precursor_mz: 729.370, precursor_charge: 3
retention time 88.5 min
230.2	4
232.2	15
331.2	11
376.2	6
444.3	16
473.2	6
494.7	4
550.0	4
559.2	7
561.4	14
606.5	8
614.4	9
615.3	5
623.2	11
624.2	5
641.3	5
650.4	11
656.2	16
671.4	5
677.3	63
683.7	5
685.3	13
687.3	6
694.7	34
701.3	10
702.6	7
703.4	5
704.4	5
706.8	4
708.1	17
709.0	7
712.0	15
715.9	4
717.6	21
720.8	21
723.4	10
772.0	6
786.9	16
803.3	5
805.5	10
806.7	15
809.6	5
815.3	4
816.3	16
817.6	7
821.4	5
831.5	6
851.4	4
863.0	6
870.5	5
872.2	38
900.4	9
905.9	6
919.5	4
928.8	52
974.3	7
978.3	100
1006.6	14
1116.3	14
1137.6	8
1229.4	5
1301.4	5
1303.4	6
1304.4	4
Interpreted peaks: 232.2 [y2 +GR], 331.2 [y3 +V], 444.3 [y4 +L], 614.4 [y6 +GL], 701.3 [y7 +S], 816.3 [y8 +D], 623.2 [b3 +(tmt)-VFF], 821.4 [b5 +PT], 650.4 [b9^2+], 786.9 [b12^2+ +ADS], 815.3 [b13^2+ +G], 872.2 [b14^2+ +L], 928.8 [b15^2+ +L], 978.3 [b16^2+ +V], 1006.6 [b17^2+ +G], 870.5 [y9-NH3], 641.3 [b9-H2O^2+], 677.3 [b10-H2O^2+], 806.7 [b13-H2O^2+], 863.0 [b14-H2O^2+], 919.5 [b15-H2O^2+], 723.4 [precursor-H2O^3+], 615.3 [y6 13C], 624.2 [b3 13C]
Sequences that fit: {"(tmt)-VFFPTC(cam)C(cam)ASADSGLLVGR": "90%"}
Modified residues: a TMT 6/10/11-plex tag on the N-terminus, carbamidomethylation on C6 and carbamidomethylation on C7; Matched intensity: 56%; Backbone bonds with an ion: 11 of 17; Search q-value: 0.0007; From protein: Phosphatidylinositol N-acetylglucosaminyltransferase subunit Q (Pigq, Q9QYT7); Residues: 5-22; Species: Mus musculus; Neutral mass: 2185.088 Da

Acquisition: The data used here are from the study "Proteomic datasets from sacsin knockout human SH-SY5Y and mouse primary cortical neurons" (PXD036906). Source organism: Mus musculus. Digest: trypsin. Peptide fragmentation: CID. The fragment scans are low resolution (about ±0.5 m/z).